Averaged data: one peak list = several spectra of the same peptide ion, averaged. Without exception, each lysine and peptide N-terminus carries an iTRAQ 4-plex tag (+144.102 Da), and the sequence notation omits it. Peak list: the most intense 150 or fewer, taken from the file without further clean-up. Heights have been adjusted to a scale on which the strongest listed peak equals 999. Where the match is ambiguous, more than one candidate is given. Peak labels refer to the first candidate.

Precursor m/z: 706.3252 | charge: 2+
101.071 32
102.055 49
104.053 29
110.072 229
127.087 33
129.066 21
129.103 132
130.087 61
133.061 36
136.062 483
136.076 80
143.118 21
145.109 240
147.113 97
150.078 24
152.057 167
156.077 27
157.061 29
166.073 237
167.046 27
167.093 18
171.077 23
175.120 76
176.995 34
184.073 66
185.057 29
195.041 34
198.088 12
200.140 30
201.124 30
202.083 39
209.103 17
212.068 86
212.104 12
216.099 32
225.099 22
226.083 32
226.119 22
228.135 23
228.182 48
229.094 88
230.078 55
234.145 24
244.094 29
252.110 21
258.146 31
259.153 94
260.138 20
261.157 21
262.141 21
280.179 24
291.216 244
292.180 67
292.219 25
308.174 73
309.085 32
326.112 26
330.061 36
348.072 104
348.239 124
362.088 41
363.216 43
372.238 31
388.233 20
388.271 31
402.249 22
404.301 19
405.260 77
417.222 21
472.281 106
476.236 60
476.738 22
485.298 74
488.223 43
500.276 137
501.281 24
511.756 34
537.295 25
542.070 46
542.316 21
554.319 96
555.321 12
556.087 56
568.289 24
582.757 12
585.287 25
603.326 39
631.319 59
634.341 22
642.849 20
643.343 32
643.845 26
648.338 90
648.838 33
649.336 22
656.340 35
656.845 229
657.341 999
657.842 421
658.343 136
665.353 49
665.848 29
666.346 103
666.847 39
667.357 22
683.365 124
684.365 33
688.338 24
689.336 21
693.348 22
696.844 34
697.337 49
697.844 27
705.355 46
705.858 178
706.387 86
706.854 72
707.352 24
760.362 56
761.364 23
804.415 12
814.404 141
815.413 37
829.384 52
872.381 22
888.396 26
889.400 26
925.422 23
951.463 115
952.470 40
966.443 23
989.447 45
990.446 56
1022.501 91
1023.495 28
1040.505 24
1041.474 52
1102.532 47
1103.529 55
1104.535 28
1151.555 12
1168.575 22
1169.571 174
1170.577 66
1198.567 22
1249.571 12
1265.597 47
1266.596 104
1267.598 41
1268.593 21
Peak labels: {"291.216": "y(1)", "348.239": "y(2)", "485.298": "y(3)", "292.180": "b(1)", "363.216": "b(2)", "500.276": "b(3)", "631.319": "b(4)", "760.362": "b(5)", "554.319": "y(4)-H3PO4", "683.365": "y(5)-H3PO4", "814.404": "y(6)-H3PO4", "951.463": "y(7)-H3PO4", "476.236": "y(7)-H3PO4++", "1022.501": "y(8)-H3PO4", "511.756": "y(8)-H3PO4++", "829.384": "b(6)-H3PO4", "966.443": "b(7)-H3PO4", "472.281": "a(3)", "603.326": "a(4)", "657.341": "prec-H3PO4++", "362.088": "S[Phospho]HG internal", "102.055": "imm(E)", "104.053": "imm(M)", "110.072": "imm(H)", "145.109": "cleaved tag", "292.219": "y(1) M+1", "476.738": "y(7)-H3PO4++ M+1", "501.281": "b(3) M+1", "555.321": "y(4)-H3PO4 M+1", "657.842": "prec-H3PO4++ M+1", "658.343": "prec-H3PO4++ M+2", "684.365": "y(5)-H3PO4 M+1", "761.364": "b(5) M+1", "815.413": "y(6)-H3PO4 M+1", "952.470": "y(7)-H3PO4 M+1", "1023.495": "y(8)-H3PO4 M+1"}
Best candidate: FAHMES[Phospho]HGK
Match probability: 0.99
Mods: phosphorylation on S6
Formula: C53[13C]6H91N16[15N]2O18PS
Explained intensity: 42%
Cleavages seen: 8 of 8
Order not shown by the fragments: none

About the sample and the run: Sample origin: Plasmodium falciparum. Acquired with HCD fragmentation.